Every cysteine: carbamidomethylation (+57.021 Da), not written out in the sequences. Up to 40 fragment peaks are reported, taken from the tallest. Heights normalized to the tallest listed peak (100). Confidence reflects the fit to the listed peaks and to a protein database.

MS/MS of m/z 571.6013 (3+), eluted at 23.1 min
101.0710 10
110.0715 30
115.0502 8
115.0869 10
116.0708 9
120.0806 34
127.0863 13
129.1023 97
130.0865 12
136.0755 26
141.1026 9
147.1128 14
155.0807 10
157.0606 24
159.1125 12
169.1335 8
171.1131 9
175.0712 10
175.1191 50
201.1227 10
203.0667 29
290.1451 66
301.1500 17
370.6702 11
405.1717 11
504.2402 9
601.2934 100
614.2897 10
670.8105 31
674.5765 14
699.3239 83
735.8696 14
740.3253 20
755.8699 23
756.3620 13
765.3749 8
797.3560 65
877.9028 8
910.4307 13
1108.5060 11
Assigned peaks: y1 = 175.1191, y2 = 290.1451, y3 = 405.1717, y4 = 504.2402, y5 = 601.2934, y5++ = 301.1500, y12++ = 670.8105, y13++ = 699.3239, y14++ = 755.8699, b2 = 203.0667, a2 = 175.0712, GP-CO internal = 127.0863, GP internal = 155.0807, IG internal = 171.1131
Shortlist:
#1 SDIGPARDANDPVDDR (confidence 0.99)
Mods: none
Cleavages seen: 8 of 15
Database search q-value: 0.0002
From protein: Pre-mRNA-processing factor 6 (PRPF6, O94906)
Organism: Homo sapiens
Precursor neutral mass: 1711.782 Da

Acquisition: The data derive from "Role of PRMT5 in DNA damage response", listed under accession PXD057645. Source organism: Homo sapiens. Conditions of this sample: treatment: untreated. Proteolysis: trypsin. Acquired on Orbitrap Exploris 240 with HCD.